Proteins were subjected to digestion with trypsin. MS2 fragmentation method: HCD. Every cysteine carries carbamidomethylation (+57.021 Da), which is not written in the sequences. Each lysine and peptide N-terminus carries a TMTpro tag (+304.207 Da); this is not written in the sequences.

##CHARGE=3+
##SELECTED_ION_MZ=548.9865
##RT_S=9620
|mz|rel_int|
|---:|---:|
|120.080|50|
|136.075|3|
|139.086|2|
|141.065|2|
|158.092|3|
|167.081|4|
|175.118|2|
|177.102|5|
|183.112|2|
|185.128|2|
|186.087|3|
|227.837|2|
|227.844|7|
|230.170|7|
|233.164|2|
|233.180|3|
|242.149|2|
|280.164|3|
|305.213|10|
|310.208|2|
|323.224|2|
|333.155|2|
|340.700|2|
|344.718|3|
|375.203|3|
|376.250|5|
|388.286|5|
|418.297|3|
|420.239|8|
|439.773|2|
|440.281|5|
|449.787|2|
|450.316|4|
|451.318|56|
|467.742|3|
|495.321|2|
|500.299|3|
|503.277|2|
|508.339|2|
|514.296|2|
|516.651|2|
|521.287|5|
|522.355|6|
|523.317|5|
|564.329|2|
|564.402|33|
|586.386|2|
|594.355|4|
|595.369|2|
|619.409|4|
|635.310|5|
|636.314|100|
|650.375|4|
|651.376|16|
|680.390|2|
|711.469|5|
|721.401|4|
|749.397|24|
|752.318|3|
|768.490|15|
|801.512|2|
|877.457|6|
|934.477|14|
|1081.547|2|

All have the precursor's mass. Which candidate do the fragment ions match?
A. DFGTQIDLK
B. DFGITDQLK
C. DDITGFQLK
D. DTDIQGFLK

DTDIQGFLK, choice D.

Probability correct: 99%
Ions assigned: 120.080: immonium F, 158.092: int QG-CO, 186.087: int QG, 242.149: int IQ, 305.213: whole tag, 333.155: int QGF, 420.239: b1, 451.318: y1, 503.277: b2-H2O, 521.287: b2, 564.402: y2, 636.314: b3, 711.469: y3, 721.401: a4, 749.397: b4, 768.490: y4, 877.457: b5, 934.477: b6, 1081.547: b7